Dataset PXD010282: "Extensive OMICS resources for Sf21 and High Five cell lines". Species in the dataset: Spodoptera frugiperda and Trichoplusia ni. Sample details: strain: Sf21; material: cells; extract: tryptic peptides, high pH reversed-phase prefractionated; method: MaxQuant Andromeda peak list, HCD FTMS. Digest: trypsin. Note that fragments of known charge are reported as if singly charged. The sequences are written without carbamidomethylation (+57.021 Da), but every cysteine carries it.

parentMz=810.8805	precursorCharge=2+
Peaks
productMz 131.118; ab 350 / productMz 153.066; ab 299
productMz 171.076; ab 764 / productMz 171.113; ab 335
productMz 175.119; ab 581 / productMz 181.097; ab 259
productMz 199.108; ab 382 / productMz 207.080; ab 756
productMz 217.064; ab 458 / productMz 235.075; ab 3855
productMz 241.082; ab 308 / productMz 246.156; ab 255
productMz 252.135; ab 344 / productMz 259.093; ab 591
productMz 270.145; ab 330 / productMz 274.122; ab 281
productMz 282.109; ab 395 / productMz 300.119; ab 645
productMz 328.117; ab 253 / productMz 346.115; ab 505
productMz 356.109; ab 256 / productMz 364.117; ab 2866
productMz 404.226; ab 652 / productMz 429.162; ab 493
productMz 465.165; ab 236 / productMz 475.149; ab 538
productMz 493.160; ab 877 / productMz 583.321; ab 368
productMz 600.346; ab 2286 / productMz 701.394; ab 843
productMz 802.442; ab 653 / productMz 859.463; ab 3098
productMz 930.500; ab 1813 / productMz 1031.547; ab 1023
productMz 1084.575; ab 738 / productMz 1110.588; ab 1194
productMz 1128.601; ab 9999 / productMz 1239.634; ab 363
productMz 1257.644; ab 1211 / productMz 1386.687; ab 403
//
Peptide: M[+15.9949]SEEPTAGTTPVGTAR
How sure: firm, 99%
Modified residues: oxidation on M1; Chemical formula: C65H109N19O27S; Mass error: +0.2 ppm; Explained intensity: 93%; Cleavages seen: 12 of 15; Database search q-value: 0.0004; Source protein: Serine/threonine-protein kinase 10 isoform X1 (LOC118278555, A0A9R0F5H2); Organism: Spodoptera frugiperda
Peaks accounted for: y1 (175.119) | y2 (246.156) | y4 (404.226) | y6 (600.346) | y7 (701.394) | y8 (802.442) | y9 (859.463) | y10 (930.500) | y11 (1031.547) | y12 (1128.601) | y13 (1257.644) | y14 (1386.687) | b2 (235.075) | b3 (364.117) | b4 (493.160) | y6-NH3 (583.321) | y12-H2O (1110.588) | y13-H2O (1239.634) | b2-CH4SO (171.076) | b2-H2O (217.064) | b3-CH4SO (300.119) | b4-CH4SO (429.162) | b4-H2O (475.149) | a2 (207.080) | a4 (465.165) | int(PT-CO) (171.113) | int(PT-H2O) (181.097) | int(PT) (199.108) | int(EE-H2O) (241.082) | int(PTA-H2O) (252.135) | int(EE) (259.093) | int(PTA) (270.145)